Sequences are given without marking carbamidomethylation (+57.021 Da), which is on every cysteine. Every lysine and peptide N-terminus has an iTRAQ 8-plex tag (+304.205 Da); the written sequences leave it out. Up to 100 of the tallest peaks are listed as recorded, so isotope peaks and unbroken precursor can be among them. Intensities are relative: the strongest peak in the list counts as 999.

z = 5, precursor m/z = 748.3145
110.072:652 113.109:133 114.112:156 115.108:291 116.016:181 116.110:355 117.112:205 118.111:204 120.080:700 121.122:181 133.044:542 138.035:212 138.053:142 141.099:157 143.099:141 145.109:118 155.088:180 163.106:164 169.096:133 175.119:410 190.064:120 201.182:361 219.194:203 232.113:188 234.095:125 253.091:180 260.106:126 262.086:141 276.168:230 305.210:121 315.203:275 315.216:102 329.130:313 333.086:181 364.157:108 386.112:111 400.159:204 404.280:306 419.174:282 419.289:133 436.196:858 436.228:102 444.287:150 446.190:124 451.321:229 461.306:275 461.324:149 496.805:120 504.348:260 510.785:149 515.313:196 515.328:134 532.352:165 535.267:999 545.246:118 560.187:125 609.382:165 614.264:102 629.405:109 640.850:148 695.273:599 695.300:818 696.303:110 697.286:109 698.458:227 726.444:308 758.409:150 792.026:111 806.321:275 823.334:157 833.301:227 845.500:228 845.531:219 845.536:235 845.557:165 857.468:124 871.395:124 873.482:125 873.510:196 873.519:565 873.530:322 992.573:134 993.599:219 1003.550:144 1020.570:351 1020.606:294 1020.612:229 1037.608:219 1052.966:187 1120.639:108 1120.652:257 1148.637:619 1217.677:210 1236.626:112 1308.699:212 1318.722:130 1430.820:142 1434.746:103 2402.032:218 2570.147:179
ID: RAPPFFQCTCGDTFDHCPAACNQCVCTR 0.99
Mods: only the fixed ones
Elemental formula: C147[13C]7H233N48[15N]O48S6
Precursor error: -12.5 ppm
Matched intensity: 51%
Bond coverage: 17 of 27
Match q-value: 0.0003
Order not fixed by the main ion series: T9-D12, T13-D15, H16-C17, P18-A19, A20-Q23
Fragment assignments:
- y4, 535.27
- y3, 436.20
- y5, 695.30
- immonium H, 110.07
- b7, 1148.64
- immonium C(cam), 133.04
- y1, 175.12
- reporter ion, 116.11
- b5, 873.53
- internal CPA, 329.13
- b4, 726.44
- b6, 1020.61
- reporter ion, 115.11
- y3-NH3, 419.17
- b1, 461.31
- b3++, 315.20
- y6-NH3, 806.32
- a2, 504.35
- a7, 1120.65
- y2, 276.17
- a4, 698.46
- a5, 845.53
- b17, 2402.03
- b8, 1308.70
- reporter ion, 117.11
- reporter ion, 118.11
- internal FDH, 400.16
- b15++, 1052.97
- reporter ion, 121.12
- internal CGD, 333.09
- b19, 2570.15
- b2, 532.35
- reporter ion, 114.11
- b6-NH3, 1003.55
- b2-NH3, 515.33
- reporter ion, 113.11
- b12++, 871.40
- y5 M+1, 696.30
- b3, 629.41

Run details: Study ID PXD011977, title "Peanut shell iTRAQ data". The sample was sourced from Arachis hypogaea. Experimental condition: run type: fraction series; material: shell; extract: high-pH reversed-phase peptide fraction; itraq channels: mixed treatment conditions. The digestion used trypsin. MS/MS acquired on TripleTOF 5600.